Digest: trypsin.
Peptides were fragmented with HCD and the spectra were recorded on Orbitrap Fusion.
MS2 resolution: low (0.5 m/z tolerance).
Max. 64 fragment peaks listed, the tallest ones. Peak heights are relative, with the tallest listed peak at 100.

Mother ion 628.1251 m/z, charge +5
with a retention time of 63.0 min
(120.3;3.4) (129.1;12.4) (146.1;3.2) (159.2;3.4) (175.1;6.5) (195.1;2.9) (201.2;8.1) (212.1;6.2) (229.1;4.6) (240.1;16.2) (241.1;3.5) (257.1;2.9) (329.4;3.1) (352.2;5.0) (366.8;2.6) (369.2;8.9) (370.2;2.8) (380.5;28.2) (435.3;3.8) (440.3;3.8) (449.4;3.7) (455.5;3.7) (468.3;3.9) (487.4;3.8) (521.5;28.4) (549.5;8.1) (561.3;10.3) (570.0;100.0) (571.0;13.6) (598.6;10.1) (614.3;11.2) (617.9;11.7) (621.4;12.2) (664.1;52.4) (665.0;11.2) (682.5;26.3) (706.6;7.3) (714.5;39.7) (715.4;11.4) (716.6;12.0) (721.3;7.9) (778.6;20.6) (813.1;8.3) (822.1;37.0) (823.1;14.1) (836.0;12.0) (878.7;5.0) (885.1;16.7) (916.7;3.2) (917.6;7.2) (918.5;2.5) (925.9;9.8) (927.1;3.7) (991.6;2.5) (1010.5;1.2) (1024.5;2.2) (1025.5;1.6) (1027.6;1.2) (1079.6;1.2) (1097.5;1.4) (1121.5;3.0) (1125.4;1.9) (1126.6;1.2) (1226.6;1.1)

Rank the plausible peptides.
QQEVFDLIRDHISQTGMPPTRAEIAQR (99%)

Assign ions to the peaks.
120.3 -> Imm-F, 129.1 -> b2^2, 175.1 -> y1, 229.1 -> a2, 240.1 -> b2-NH3, 257.1 -> b2, 369.2 -> b3-NH3, 370.2 -> b3-NH3 13C, 468.3 -> b4-NH3, 487.4 -> y4, 521.5 -> y9^2, 570.0 -> y10^2, 614.3 -> b5-H2O, 664.1 -> y12^2, 682.5 -> b11-H2O^2, 714.5 -> y13^2, 778.6 -> y14^2, 813.1 -> y15-H2O^2, 822.1 -> y15^2, 836.0 -> y22^3, 878.7 -> y16^2, 885.1 -> y23^3, 925.9 -> b16-NH3^2 or b16-H2O^2, 1024.5 -> y9-NH3, 1025.5 -> y9-NH3 13C

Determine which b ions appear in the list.
b2.

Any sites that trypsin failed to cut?
Missed after R9 and R21; count 2.

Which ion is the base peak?
Ion: y10^2. m/z: 570.0. Corresponds to the last 10 residues (PPTRAEIAQR), charge 2+.

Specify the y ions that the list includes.
y1, y4, y9, y10, y12, y13, y14, y15, y16, y22 and y23.